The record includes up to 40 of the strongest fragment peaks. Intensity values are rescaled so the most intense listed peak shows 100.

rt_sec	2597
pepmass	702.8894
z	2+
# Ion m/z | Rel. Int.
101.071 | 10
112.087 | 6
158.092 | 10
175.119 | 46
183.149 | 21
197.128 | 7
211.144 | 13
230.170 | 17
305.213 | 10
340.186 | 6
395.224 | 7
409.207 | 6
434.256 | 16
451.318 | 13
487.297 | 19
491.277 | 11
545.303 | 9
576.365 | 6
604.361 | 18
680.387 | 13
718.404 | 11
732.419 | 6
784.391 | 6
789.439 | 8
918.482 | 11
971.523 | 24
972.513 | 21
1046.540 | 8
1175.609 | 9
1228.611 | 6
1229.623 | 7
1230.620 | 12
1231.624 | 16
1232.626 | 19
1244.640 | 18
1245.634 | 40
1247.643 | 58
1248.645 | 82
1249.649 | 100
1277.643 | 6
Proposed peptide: (tmtpro)-EGINAEQLAR - very high, 99%
Calculated monoisotopic mass: 1403.7693 Da
Share of listed intensity explained: 30%
Bond coverage: 8 of 9
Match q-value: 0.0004
Measured neutral mass: 1403.764 Da
Assigned peaks:
175.119	y1
487.297	y4
971.523	y9
434.256	b1
491.277	b2
604.361	b3
718.404	b4
789.439	b5
918.482	b6
1046.540	b7
158.092	y1-NH3
784.391	y7-NH3
576.365	a3
101.071	immonium Q
112.087	immonium R-NH3
305.213	intact tag

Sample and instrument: In terms of species, the sample is from Arabidopsis thaliana. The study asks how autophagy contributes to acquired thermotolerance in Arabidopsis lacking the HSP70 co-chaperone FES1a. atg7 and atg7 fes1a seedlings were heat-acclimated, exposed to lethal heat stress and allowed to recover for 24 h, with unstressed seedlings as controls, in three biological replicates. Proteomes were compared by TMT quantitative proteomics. Cleavage enzyme: trypsin. Instrument: Q Exactive HF; fragmentation: HCD.